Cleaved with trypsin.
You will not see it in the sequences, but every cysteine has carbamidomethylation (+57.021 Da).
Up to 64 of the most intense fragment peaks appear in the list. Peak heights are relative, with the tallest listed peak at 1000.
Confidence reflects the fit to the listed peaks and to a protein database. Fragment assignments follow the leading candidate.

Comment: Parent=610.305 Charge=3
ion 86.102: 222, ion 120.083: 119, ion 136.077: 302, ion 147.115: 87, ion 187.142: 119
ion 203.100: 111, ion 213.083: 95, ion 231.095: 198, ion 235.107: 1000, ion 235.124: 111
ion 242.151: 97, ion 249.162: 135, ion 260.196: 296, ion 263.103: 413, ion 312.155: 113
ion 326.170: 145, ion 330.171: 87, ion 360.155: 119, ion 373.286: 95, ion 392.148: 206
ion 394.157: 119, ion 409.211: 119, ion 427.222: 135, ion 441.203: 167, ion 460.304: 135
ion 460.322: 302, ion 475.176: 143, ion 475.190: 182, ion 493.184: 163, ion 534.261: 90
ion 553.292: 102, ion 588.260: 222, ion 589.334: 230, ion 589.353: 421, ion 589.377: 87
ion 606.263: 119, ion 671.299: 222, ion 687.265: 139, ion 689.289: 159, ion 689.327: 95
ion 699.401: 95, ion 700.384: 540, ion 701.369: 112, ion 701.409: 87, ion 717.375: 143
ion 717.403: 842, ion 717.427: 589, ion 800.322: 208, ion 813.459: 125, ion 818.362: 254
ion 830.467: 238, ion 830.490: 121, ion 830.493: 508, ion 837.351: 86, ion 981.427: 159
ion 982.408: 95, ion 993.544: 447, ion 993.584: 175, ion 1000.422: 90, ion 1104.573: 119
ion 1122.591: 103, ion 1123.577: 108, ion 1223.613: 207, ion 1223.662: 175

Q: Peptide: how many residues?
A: 15 amino acid residues.

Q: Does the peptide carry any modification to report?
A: No, none.

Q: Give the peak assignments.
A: 147.12: y1 +K, 260.20: y2 +L, 373.29: y3 +L, 187.14: y3(2+), 460.32: y4 +S, 589.35: y5 +E, 717.40: y6 +Q, 830.49: y7 +L, 993.54: y8 +Y, 1122.59: y9 +E, 1223.66: y10 +T, 263.10: b2 +DF, 392.15: b3 +E, 493.18: b4 +T, 699.40: y6-H2O, 700.38: y6-NH3, 813.46: y7-NH3, 1104.57: y9-H2O, 553.29: y9-NH3(2+), 475.18: b4-H2O, 588.26: b5-H2O, 689.33: b6-H2O, 818.36: b7-H2O, 981.43: b8-H2O, 235.11: a2, 203.10: ET-CO internal, 231.10: ET internal, 242.15: LQ internal, 394.16: TEY internal, 120.08: immonium F, 136.08: immonium Y

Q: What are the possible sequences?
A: DFETLTEYLQESLLK
Certainty: 0.99

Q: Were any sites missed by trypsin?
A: There are none.

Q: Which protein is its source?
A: D,D-heptose 1,7-bisphosphate phosphatase (gmhB, A0AAE7P8M9, Helicobacter pylori), residues 67 to 81.

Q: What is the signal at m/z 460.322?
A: The signal at m/z 460.322 corresponds to y4, namely the last 4 residues (SLLK), charge 1+.